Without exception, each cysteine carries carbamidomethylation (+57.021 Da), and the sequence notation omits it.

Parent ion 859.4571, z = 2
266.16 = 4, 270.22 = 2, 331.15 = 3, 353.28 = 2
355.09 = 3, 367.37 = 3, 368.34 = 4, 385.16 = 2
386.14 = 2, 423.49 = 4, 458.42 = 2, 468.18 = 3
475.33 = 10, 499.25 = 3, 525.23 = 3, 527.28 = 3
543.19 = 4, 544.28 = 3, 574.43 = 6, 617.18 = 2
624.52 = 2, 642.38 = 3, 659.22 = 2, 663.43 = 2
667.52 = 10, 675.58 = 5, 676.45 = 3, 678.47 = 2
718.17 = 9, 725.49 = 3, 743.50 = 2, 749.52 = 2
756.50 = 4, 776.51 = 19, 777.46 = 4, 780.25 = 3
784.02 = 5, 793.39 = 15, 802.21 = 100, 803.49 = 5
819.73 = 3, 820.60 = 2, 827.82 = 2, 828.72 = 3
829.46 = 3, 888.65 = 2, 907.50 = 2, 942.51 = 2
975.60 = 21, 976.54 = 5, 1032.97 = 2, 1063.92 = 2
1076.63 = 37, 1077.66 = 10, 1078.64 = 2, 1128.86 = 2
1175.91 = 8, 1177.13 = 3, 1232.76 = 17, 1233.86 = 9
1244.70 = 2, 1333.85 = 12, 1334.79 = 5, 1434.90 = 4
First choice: DPATTGVTKATTVGGVSR
Certainty: very strong, 99%
Mods: none
Monoisotopic mass: 1716.9006 Da
Error: -0.6 ppm
Backbone bonds with an ion: 11 of 17
From protein: Tubulin polymerization promoting protein family member 2 (TPPP2, A0A8D0QLY7)
Protein positions: 102-119
Measured neutral mass: 1716.900 Da
Fragment matches:
* 802.21 = y17^2+
* 1076.63 = y11
* 975.60 = y10
* 776.51 = y8
* 1232.76 = y13
* 1333.85 = y14
* 1077.66 = y11 iso1
* 475.33 = y5
* 667.52 = y14^2+
* 718.17 = y15^2+
* 1233.86 = y13 iso1
* 1175.91 = y12
* 574.43 = y6
* 675.58 = y7
* 1334.79 = y14 iso1
* 976.54 = y10 iso1
* 777.46 = y8 iso1
* 1434.90 = y15
* 543.19 = b6
* 266.16 = b3-18
* 642.38 = b7
* 829.46 = y9-18
* 725.49 = b8-18
* 676.45 = y7 iso1
* 525.23 = b6-18
* 367.37 = b4-18
* 385.16 = b4
* 743.50 = b8
* 942.51 = b10
* 624.52 = b7-18

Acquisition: The sample material stems from Sus scrofa domesticus. Experimental condition: strain: Pietrain; material: epididymal spermatozoa; health: mature fertile; fraction: gel band 16; extract: SDS extraction, SDS-PAGE in-gel tryptic digest. Proteins were proteolysed with trypsin. Which instrument and fragmentation? LTQ Orbitrap Velos and CID. Fragment m/z values are accurate only to about 0.5.